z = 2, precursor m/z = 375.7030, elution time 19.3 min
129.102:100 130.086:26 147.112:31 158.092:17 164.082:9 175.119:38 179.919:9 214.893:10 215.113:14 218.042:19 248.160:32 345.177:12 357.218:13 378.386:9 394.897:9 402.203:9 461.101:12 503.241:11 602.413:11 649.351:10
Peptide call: TSVGGTTK
Estimated confidence: toss-up, 45%
Other possibilities: TSDKATK [toss-up, 45%]
The fragments do not clearly separate these candidates.
Observed mass: 749.391 Da
Fragment ions under the best match: 129.102 = y1-H2O | 130.086 = y1-NH3 | 147.112 = y1 | 248.160 = y2 | 345.177 = b4 | 402.203 = b5 | 503.241 = b6 | 649.351 = y7

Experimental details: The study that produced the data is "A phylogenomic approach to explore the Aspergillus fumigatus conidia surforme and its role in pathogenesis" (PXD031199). Sample conditions: material: conidial surface peptides (trypsin shaving); medium: potato dextrose agar. The peptides result from digestion with trypsin. Acquisition was done on Q Exactive HF.